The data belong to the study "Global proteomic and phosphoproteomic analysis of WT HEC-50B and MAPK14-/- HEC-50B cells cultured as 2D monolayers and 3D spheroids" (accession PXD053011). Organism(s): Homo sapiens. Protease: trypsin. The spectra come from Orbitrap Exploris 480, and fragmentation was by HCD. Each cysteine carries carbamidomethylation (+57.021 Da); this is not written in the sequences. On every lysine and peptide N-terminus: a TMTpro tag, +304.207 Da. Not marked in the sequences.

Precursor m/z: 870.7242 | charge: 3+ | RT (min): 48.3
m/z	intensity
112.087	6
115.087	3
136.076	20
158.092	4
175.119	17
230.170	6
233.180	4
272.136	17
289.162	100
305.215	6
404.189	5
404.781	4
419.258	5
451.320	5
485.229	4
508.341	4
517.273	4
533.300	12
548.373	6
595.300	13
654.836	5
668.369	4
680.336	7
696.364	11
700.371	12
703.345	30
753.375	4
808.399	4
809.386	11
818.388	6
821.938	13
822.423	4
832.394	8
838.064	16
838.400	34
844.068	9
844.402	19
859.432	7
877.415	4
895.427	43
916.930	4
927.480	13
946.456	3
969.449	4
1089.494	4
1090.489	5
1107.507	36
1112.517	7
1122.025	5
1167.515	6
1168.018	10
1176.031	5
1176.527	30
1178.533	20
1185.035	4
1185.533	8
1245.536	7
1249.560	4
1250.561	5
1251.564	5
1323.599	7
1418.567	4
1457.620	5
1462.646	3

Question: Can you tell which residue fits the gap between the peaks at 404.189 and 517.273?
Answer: Peak-to-peak difference 113.084; matches leucine or isoleucine (L/I), residue mass 113.084.

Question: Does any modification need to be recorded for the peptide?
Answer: Affirmative: phosphorylation on S9.

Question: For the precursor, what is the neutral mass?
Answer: Evaluating 3 × (m/z − 1.00728) gives 2609.151 Da.

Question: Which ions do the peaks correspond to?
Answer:
y1 +R 175.119
y2 +N 289.162
y3 +D 404.189
y4 +I 517.273
y5 +Y 680.336
y6 +Q 808.399
y7 +S 895.427
y9 +PD 1107.507
b1 +N 419.258
b2 +N 533.300
b3 +Y 696.364
b4 +Y 859.432
b5 +S 946.456
b7 2+ +SR 595.300
y1-NH3 158.092
y2-NH3 272.136
y7-H2O 877.415
y9-H2O 1089.494
y9-NH3 1090.489
y10-H3PO4 1176.527
y11-H3PO4 1323.599
b9-H3PO4 2+ 703.345
b11-H3PO4 2+ 809.386
b13-H3PO4 2+ 916.930
b16-H3PO4 2+ 1112.517
a3 668.369
prec-H3PO4 3+ 838.064
immonium R-NH3 112.087
immonium Y 136.076
tag ion 305.215
prec-H3PO4 3+ isotope 838.400

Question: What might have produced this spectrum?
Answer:
1) NNYYSSRFS[+79.9663]PDSQYIDNR: confident

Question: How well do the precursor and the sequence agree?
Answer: The expected m/z is 870.7242, making the error 0.0 ppm.

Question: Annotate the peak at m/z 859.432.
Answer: The ion observed at m/z 859.432 is b4. It represents the first 4 residues (NNYY), charge 1+.

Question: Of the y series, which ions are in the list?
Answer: y1, y2, y3, y4, y5, y6, y7 and y9.

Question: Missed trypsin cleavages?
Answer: 1 (after R7).